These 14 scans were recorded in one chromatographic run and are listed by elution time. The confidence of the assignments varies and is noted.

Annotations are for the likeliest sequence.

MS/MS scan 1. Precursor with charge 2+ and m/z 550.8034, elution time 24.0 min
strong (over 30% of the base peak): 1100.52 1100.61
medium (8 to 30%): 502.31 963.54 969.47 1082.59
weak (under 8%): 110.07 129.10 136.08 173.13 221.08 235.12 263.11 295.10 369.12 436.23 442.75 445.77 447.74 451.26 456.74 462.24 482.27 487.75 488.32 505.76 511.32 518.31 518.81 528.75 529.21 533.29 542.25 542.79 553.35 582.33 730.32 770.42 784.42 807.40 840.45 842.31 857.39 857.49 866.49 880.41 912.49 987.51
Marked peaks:
y6: 582.33
y8: 866.49
y9: 963.54
y9^2: 482.27
b2: 235.12
b7: 784.42
b8: 912.49
b8^2: 456.74
b8-18^2: 447.74
imm. H: 110.07
Putative IDs: {"HPRQPPAQGL": 0.90}
Elemental formula: C48H77N17O13 | Mass error: +3.2 ppm | Species: Homo sapiens

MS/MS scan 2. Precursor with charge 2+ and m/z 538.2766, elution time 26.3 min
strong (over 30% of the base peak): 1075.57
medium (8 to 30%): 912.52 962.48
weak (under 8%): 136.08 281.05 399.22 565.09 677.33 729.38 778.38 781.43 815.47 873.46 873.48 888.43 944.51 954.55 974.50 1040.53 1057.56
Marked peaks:
y6: 677.33
y7: 778.38
y9: 974.50
b4: 399.22
Putative IDs: {"TPVTPQKSSM": 0.90}
Elemental formula: C45H78N12O16S | Mass error: +0.7 ppm | Species: Homo sapiens

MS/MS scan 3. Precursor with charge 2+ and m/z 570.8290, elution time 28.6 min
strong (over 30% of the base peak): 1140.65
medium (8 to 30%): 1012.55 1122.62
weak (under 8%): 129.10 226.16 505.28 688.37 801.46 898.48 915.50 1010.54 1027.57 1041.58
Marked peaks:
y6: 688.37
y7: 801.46
y8: 915.50
y9: 1012.55
b2: 226.16
b9^2: 505.28
y8-17: 898.48
parent: 1140.65
Putative IDs: {"KPNIGRQSQL": 0.99}
Elemental formula: C48H85N17O15 | Mass error: +2.1 ppm | Species: Homo sapiens

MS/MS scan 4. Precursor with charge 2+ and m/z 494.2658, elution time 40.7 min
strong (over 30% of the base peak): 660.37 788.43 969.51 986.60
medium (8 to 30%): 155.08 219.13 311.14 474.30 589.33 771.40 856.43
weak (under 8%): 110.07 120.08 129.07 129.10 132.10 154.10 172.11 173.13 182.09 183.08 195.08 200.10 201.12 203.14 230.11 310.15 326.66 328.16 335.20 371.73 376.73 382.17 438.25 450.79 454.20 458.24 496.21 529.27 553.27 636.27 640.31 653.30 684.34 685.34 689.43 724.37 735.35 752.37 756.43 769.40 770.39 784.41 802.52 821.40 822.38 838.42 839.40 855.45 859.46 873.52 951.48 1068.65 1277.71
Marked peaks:
y1: 132.10
y2: 219.13
y4: 474.30
y5: 589.33
y6: 660.37
y7: 788.43
y8: 859.46
b2: 200.10
b3: 328.16
b7: 769.40
b8: 856.43
y2-18: 201.12
y7-17: 771.40
b2-18: 182.09
b2-17: 183.08
b3-18: 310.15
b3-17: 311.14
b4-17: 382.17
b5-18: 496.21
b6-17: 653.30
b6-18^2: 326.66
b7-17: 752.37
b8-18: 838.42
b8-17: 839.40
a2: 172.11
internal DRVS: 458.24
Putative IDs: {"QAQADRVSL": 0.99}
Elemental formula: C40H70N14O15 | Mass error: +2.6 ppm | Species: Homo sapiens

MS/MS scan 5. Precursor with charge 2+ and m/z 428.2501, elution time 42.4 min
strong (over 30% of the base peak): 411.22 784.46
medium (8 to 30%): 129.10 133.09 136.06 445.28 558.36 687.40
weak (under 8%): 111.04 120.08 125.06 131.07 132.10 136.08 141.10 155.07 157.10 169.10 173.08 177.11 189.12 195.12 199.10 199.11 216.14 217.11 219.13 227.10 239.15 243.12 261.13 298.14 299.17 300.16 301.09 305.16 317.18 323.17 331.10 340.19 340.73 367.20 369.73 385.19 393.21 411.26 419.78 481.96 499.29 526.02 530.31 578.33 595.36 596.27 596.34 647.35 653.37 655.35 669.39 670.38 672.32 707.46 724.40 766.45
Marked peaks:
y1: 132.10
y2: 189.12
y3: 317.18
y4: 445.28
y5: 558.36
y6: 687.40
y7: 784.46
b2: 169.10
b3: 298.14
b4: 411.22
b7: 724.40
y3-18: 299.17
y3-17: 300.16
y6-18: 669.39
y6-17: 670.38
y7-18: 766.45
a2: 141.10
internal PE-28: 199.11
internal PE: 227.10
internal PEL: 340.19
internal ELKQ: 499.29
internal PELKQ: 596.34
Putative IDs: {"APELKQGL": 0.99}
Elemental formula: C38H66N10O12 | Mass error: -0.6 ppm | Species: Homo sapiens

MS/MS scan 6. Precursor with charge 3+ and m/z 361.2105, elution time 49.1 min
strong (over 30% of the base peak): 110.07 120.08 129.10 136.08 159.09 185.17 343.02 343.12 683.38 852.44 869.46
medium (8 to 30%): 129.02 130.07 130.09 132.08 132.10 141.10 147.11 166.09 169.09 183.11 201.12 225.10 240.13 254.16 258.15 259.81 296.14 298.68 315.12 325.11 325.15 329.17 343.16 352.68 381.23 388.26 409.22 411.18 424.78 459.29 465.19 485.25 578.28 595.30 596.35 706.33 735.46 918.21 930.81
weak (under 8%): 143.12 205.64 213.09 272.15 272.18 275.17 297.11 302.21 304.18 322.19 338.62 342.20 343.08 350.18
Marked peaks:
y1: 147.11
y2: 275.17
y3: 388.26
y4: 459.29
y5: 596.35
y5^2: 298.68
y6: 683.38
y6^2: 342.20
y7: 869.46
y1-18: 129.10
y1-17: 130.09
y2-17: 258.15
y7-17: 852.44
b3-18: 381.23
a2: 185.17
internal SHA: 296.14
internal HAI: 322.19
internal SHAI: 409.22
internal WSH: 411.18
imm. H: 110.07
imm. W: 159.09
Putative IDs: {"VIWSHAIQK": 0.99}
Elemental formula: C51H80N14O12 | Mass error: +1.5 ppm | Species: Homo sapiens

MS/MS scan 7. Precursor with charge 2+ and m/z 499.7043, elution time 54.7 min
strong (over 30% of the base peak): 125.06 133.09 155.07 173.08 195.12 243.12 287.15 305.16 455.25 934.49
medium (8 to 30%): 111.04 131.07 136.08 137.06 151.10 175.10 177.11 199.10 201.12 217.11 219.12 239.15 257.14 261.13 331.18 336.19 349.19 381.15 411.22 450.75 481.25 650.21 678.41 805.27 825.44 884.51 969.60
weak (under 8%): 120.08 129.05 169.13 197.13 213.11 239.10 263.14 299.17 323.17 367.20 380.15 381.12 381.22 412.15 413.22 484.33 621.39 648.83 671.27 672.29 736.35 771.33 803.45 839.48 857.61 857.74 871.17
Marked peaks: no ion series assigned
Putative IDs: unknown

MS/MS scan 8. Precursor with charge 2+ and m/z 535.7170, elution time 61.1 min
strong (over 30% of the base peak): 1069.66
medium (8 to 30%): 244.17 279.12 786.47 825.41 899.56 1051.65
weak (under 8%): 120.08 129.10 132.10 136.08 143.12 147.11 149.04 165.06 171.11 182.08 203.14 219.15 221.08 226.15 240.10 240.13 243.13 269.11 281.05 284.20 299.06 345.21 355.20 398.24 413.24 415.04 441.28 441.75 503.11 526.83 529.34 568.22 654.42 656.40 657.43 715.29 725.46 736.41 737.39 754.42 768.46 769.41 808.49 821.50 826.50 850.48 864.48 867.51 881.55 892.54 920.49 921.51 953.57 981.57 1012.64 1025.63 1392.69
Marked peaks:
y1: 182.08
y2: 269.11
b5: 568.22
b6: 715.29
imm. F: 120.08
imm. Y: 136.08
Putative IDs: {"HSDPMFSSY": 0.90}
Elemental formula: C47H63N11O16S | Mass error: +1.8 ppm | Species: Homo sapiens
Probable second peptide in the scan: GLLEKIATPK, 2+, precursor 535.33. Ions: y1 147.11, b2 171.11, y2 244.17, b3 284.20, y3 345.21, b4 413.24, y5 529.34, b6 654.42, y6 657.43, b7 725.46, y7 786.47, b8 826.50, y8 899.56, y9 1012.64

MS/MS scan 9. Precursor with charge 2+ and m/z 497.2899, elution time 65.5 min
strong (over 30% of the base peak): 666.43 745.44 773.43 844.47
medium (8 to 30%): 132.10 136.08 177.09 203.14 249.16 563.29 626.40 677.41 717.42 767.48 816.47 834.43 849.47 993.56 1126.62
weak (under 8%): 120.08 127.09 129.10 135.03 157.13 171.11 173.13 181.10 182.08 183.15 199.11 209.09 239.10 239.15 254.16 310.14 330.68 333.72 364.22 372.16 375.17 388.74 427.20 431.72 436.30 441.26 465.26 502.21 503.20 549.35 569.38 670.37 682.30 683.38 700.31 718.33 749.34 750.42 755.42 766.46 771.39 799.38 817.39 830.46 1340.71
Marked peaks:
y1: 132.10
y2: 203.14
y5: 569.38
y6: 666.43
y6^2: 333.72
y7: 767.48
b2-18: 209.09
b3-18: 310.14
b5-18: 563.29
b6-18^2: 330.68
b7-18: 773.43
b8-18: 844.47
a2: 199.11
internal PR: 254.16
Putative IDs: {"EPTPRPLAL": 0.95}
Elemental formula: C45H76N12O13 | Mass error: -0.2 ppm | Species: Homo sapiens

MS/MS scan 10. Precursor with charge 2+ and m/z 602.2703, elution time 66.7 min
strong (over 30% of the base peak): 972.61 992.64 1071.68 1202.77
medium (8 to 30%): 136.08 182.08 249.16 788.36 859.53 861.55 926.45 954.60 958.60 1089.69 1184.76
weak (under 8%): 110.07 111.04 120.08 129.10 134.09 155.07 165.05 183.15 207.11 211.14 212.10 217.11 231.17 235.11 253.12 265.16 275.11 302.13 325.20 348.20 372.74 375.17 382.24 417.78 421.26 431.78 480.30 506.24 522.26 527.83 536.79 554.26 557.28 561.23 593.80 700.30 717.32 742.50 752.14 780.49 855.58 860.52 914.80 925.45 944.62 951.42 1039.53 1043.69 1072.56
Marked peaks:
y1: 182.08
y2: 253.12
b5: 554.26
b6: 717.32
b7: 788.36
b8: 951.42
y2-18: 235.11
b6-17: 700.30
imm. Y: 136.08
Putative IDs: {"QVDPNYAYAY": 0.90}
Elemental formula: C56H74N12O18 | Mass error: +1.4 ppm | Species: Homo sapiens

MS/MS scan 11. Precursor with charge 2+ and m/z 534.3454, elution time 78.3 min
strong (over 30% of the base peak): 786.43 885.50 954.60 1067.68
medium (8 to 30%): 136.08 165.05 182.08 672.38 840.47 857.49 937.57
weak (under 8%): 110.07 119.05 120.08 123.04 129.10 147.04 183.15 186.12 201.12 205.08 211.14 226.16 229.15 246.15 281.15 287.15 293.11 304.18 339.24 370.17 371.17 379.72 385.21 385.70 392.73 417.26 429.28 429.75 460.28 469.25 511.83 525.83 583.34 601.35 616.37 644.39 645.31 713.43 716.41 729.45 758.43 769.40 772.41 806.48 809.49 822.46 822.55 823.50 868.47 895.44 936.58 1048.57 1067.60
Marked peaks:
y2: 246.15
y5: 616.37
y6: 729.45
y8: 954.60
b2: 211.14
b3: 339.24
b7: 822.55
y8-17: 937.57
b8-17^2: 460.28
a2: 183.15
parent-17^2: 525.83
parent: 1067.68
Putative IDs: {"LPKLKELNL": 0.99}
Elemental formula: C50H90N12O13 | Mass error: +1.1 ppm | Species: Homo sapiens
Probable second peptide in the scan: FRLPSANVY, 2+, precursor 533.79. Ions: y1 182.08, y2 281.15, b2 304.18, b3 417.26, b5 601.35, b6 672.38, b7 786.43, b8 885.50

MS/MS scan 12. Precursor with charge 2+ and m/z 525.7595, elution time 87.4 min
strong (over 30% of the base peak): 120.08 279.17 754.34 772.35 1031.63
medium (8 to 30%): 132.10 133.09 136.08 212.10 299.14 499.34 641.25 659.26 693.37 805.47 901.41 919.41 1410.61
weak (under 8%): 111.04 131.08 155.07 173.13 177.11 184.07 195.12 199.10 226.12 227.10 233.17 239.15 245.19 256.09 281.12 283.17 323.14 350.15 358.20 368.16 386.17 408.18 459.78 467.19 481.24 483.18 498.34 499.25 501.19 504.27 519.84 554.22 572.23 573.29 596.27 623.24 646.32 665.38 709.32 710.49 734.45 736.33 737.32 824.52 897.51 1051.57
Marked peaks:
y1: 132.10
y2: 279.17
b6: 572.23
b7: 659.26
b8: 772.35
b9: 919.41
b3-18: 256.09
b5-18: 467.19
b6-18: 554.22
b7-18: 641.25
b8-18: 754.34
b9-18: 901.41
a2: 131.08
internal PN: 212.10
internal PNS-18: 281.12
internal PNS: 299.14
internal PNSS: 386.17
internal PNSSI: 499.25
internal PNSSIF: 646.32
imm. F: 120.08
Putative IDs: {"ASDPNSSIFL": 0.90}
Elemental formula: C46H71N11O17 | Mass error: +1.4 ppm | Species: Homo sapiens

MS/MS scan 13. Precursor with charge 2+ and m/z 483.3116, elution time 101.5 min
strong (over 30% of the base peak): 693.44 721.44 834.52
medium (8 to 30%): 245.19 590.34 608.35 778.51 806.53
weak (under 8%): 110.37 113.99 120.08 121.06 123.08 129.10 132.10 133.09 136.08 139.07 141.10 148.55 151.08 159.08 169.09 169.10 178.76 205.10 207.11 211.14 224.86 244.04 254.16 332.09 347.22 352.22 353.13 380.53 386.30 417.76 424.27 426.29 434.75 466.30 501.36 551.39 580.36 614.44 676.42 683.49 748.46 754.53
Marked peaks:
y1: 132.10
y2: 245.19
b2: 254.16
b4: 424.27
b6: 608.35
b7: 721.44
b8: 834.52
b8^2: 417.76
b6-18: 590.34
b7-18^2: 352.22
a6: 580.36
a7: 693.44
a8: 806.53
internal LP: 211.14
Putative IDs: {"RPGLPSLLL": 0.90}
Elemental formula: C45H80N12O11 | Mass error: +1.8 ppm | Species: Homo sapiens

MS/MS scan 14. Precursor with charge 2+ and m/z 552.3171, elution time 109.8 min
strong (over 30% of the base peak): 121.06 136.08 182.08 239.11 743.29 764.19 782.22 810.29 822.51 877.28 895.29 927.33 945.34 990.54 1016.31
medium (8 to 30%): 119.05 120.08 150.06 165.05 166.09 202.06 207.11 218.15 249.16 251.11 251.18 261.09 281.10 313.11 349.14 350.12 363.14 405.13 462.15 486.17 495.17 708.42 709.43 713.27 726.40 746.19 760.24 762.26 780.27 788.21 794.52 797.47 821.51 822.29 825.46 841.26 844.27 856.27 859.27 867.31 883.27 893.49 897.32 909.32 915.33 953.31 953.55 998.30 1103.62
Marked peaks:
y1: 166.09
y7: 893.49
y8: 990.54
b6: 726.40
parent: 1103.62
imm. F: 120.08
Putative IDs: {"IPSWNKLVF": 0.90}
Elemental formula: C55H82N12O12 | Mass error: +1.9 ppm | Species: Homo sapiens

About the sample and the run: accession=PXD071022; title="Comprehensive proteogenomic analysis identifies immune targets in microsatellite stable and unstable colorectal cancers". Sample source (organism): Homo sapiens. Experimental condition: material: primary tumor tissue (colon); clinical group: colorectal adenocarcinoma; extract: HLA class I peptides (W6/32 immunoprecipitation). Protease digestion: not performed. The instrument used was Orbitrap Ascend.